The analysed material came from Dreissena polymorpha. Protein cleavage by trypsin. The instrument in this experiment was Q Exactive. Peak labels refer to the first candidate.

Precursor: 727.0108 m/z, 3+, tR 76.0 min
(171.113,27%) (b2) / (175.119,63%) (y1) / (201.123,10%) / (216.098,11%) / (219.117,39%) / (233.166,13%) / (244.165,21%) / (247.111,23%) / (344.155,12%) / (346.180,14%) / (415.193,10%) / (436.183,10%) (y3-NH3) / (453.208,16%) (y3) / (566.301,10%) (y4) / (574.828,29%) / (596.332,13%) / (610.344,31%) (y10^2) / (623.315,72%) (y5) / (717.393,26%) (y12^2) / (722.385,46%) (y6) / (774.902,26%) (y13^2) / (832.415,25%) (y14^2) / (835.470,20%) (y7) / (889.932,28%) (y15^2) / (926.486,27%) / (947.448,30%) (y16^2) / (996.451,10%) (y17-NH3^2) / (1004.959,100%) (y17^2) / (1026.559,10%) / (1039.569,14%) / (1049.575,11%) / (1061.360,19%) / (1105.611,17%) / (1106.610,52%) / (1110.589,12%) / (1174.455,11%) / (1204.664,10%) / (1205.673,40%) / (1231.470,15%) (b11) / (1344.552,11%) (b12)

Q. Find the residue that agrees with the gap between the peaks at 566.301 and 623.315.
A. The match is glycine (G): gap 57.014, residue mass 57.021.

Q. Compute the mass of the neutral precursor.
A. Taking the proton mass 1.00728 off the m/z and then multiplying by 3 gives 2178.011 Da.

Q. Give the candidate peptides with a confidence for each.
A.
#1 GIDDDDDVDRDLLVGIYDR (99%)